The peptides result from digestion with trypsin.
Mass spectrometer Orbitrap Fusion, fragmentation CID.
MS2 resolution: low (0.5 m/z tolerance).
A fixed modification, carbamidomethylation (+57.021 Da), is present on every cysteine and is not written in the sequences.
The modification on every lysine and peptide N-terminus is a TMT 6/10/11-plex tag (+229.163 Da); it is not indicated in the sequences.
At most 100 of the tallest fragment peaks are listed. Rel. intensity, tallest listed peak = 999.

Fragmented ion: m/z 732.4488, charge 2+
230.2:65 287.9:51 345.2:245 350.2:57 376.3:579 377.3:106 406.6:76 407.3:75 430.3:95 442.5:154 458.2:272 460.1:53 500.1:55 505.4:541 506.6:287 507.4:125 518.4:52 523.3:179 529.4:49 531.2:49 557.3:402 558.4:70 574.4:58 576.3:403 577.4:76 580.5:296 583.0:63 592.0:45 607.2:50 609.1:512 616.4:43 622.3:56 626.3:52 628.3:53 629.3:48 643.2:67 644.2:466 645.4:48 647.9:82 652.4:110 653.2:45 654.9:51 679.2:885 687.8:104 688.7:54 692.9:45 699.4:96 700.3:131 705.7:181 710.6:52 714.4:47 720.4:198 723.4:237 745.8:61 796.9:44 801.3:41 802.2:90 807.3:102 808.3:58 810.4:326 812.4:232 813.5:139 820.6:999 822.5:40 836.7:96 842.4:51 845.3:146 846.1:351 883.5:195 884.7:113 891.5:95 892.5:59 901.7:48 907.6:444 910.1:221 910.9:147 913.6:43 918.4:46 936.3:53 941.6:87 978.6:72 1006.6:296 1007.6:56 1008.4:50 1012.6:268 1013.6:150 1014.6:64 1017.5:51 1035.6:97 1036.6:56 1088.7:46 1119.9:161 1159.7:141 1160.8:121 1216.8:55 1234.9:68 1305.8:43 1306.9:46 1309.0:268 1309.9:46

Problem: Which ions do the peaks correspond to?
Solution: 376.3: y1 +K | 523.3: y2 +F | 622.3: y3 +V | 820.6: y5 +PT | 907.6: y6 +S | 1006.6: y7 +V | 345.2: b1 +D | 458.2: b2 +I | 557.3: b3 +V | 644.2: b4 +S | 842.4: b6 +PT | 941.6: b7 +V | 1088.7: b8 +F | 505.4: y2-H2O | 626.3: b4-H2O | 430.3: a2 | 529.4: a3 | 913.6: a7 | 377.3: y1 13C | 558.4: b3 13C | 645.4: b4 13C | 1007.6: y7 13C

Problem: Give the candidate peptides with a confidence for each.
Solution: DIVSPTVFK - 0.99

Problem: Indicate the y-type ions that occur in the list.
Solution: y1, y2, y3, y5, y6 and y7.

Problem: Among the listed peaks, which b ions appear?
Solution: b1, b2, b3, b4, b6, b7 and b8.

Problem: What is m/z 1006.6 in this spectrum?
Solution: m/z 1006.6 represents y7, namely the last 7 residues (VSPTVFK), charge 1+.